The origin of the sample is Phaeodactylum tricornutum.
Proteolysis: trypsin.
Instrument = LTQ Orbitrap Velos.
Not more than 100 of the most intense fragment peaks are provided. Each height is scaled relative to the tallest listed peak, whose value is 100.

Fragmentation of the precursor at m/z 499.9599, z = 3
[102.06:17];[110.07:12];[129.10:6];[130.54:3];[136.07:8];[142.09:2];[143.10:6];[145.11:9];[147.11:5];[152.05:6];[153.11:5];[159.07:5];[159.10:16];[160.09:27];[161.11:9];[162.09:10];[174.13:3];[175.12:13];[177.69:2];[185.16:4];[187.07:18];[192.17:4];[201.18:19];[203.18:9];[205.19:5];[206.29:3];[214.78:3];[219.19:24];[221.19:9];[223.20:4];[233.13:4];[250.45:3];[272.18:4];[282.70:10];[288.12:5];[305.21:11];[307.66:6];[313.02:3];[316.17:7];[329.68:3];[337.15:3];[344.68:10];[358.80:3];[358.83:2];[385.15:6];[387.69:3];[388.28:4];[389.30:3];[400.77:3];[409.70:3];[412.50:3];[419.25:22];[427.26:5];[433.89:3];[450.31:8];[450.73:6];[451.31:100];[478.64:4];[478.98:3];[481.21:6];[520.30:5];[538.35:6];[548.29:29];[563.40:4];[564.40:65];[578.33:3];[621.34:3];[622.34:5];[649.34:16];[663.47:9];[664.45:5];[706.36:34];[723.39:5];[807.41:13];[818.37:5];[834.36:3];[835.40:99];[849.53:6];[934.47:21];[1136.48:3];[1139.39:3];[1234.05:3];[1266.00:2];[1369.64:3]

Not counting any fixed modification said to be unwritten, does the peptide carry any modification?
Yep: an iTRAQ 8-plex tag on the N-terminus and an iTRAQ 8-plex tag on K8.

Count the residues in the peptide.
Length: 8 residues.

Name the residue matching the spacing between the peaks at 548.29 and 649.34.
The residue matching the gap of 101.05 is threonine (T), residue mass 101.05.

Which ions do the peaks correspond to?
102.06 (immonium E) | 159.07 (TG internal) | 187.07 (GE internal) | 282.70 (y2 2+) | 305.21 (tag ion) | 419.25 (b1) | 451.31 (y1) | 520.30 (a2) | 548.29 (b2) | 564.40 (y2) | 649.34 (b3) | 663.47 (y3) | 706.36 (b4) | 807.41 (a5) | 818.37 (b5-NH3) | 835.40 (b5) | 849.53 (y5) | 934.47 (b6)

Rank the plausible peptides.
[iTRAQ8plex]-NETGEVLK[iTRAQ8plex]
Estimated confidence: confident, 99%

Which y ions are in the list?
y1, y2, y3 and y5.